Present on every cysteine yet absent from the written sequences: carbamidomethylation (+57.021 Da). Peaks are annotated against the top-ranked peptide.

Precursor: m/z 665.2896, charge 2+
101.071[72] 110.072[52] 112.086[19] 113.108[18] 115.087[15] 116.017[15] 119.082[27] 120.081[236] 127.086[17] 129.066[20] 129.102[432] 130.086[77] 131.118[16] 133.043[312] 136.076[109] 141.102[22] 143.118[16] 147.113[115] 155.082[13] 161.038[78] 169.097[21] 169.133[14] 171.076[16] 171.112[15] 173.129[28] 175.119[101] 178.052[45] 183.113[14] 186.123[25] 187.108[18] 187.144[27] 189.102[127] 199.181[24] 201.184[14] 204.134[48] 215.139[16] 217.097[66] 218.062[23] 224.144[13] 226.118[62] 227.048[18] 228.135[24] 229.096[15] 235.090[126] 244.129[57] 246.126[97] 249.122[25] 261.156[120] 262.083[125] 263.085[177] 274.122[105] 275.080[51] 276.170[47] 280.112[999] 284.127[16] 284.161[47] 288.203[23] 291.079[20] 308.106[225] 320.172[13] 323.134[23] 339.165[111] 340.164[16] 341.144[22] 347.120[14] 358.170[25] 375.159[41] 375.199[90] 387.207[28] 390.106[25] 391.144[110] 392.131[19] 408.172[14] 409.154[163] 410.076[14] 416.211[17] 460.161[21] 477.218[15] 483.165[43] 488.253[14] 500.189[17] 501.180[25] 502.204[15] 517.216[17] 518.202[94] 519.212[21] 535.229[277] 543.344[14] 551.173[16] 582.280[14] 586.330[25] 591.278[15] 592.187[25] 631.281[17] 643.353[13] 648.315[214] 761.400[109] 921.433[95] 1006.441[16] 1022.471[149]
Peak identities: 120.081 Imm-F; 129.102 y1-H2O; 130.086 y1-NH3; 133.043 a1; 147.113 y1; 244.129 y2-NH3; 246.126 internal CI-CO; 249.122 internal FT; 261.156 y2; 262.083 internal TC; 274.122 internal CI; 275.080 internal CN; 280.112 a2; 308.106 b2; 358.170 y3-NH3; 375.199 y3; 387.207 internal CII; 391.144 b3-H2O; 409.154 b3; 488.253 internal TCII; 502.204 internal ICNN; 517.216 y4-H2O; 518.202 y4-NH3; 535.229 y4; 551.173 b4-H2O; 631.281 y5-NH3; 648.315 y5; 761.400 y6; 921.433 y7; 1022.471 y8
Call: CFTCIICNNK
Match probability: 99%
Formula: C54H88N16O17S3
Monoisotopic mass: 1328.5675 Da
Precursor error: -2.2 ppm
Intensity explained: 65%
Bonds covered: 8 of 9
Protein: Lipoma-preferred partner (LPP, Q93052)
Protein positions: 441-450
Organism: Homo sapiens
Stretches of unproven order: C1-F2

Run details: The analysed material came from Homo sapiens. Recorded for this sample: material: colon tissue; method: LC-MS/MS, Q Exactive HF. Dissociation method: HCD.